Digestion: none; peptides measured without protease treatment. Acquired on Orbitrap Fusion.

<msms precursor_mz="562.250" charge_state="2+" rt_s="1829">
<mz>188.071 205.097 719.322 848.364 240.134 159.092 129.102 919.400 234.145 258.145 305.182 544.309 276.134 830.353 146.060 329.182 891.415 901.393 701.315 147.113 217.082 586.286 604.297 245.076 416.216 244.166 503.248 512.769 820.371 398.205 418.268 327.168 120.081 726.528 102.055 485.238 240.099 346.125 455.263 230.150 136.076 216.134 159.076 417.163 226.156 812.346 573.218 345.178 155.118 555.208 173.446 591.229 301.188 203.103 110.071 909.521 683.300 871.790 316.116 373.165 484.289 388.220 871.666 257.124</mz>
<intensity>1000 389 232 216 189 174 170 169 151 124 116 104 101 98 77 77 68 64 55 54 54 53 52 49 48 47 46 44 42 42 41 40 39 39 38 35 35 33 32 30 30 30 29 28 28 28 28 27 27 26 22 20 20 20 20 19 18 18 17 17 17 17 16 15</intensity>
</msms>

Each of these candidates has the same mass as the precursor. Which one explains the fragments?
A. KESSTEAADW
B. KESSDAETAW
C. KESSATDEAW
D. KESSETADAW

C = KESSATDEAW. Tally of matched b and y ions: 5 for A, 6 for B, 9 for C and 6 for D.

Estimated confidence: almost certain
Ion assignments:
- y1, 205.097
- y2, 276.134
- b2, 258.145
- b3, 345.178
- b5, 503.248
- b6, 604.297
- b7, 719.322
- b8, 848.364
- b9, 919.400
- b2-H2O, 240.134
- b3-H2O, 327.168
- b5-H2O, 485.238
- b6-H2O, 586.286
- b7-H2O, 701.315
- b8-H2O, 830.353
- b9-H2O, 901.393
- a2, 230.150
- a8, 820.371
- internal-SA, 159.076
- internal-ES, 217.082
- internal-DE, 245.076
- internal-DEA, 316.116
- internal-TDE, 346.125
- internal-ATDE, 417.163
- imm(E), 102.055
- imm(W), 159.092